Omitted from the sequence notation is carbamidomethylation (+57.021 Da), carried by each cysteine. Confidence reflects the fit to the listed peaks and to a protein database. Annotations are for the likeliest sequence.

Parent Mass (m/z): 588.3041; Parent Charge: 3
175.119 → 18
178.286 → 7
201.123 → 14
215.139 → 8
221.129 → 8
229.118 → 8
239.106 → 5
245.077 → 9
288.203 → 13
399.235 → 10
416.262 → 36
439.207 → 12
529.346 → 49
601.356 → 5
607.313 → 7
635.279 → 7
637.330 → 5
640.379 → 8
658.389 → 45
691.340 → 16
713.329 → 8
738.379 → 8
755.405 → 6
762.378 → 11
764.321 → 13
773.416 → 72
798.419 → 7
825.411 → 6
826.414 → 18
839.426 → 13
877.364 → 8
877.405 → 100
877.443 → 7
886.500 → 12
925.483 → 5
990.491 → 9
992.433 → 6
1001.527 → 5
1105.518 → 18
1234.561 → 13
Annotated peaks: 175.119 = y1 +R; 288.203 = y2 +I; 416.262 = y3 +Q; 529.346 = y4 +L; 658.389 = y5 +E; 773.416 = y6 +D; 886.500 = y7 +L; 1001.527 = y8 +D; 825.411 = y13^2; 399.235 = b3 +IER; 691.340 = b5 +YE; 762.378 = b6 +A; 877.405 = b7 +D; 439.207 = b7^2; 990.491 = b8 +L; 1105.518 = b9 +D; 1234.561 = b10 +E; 640.379 = y5-H2O; 755.405 = y6-H2O; 215.139 = a2; 201.123 = int. DL-CO; 229.118 = int. DL; 245.077 = int. DE
Peptide: IERYEADLDELQIR (confidence 99%)
Formula: C76H123N21O27; Error: +0.4 ppm; Intensity explained: 78%; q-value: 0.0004; Organism: Escherichia coli; Measured neutral mass: 1761.890 Da

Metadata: The analysed material came from Escherichia coli. The sample: run type: fraction series; strain: K12; material: affinity pull-down eluate from cell lysate; genotype: SPA-tagged yacL; treatment: anti-FLAG pull-down, bait YacL; extract: sulfo-SDA crosslinked tryptic peptides, peptide size exclusion fraction; fraction: SEC fraction 09. Proteins were digested with trypsin. The instrument was Orbitrap Fusion Lumos.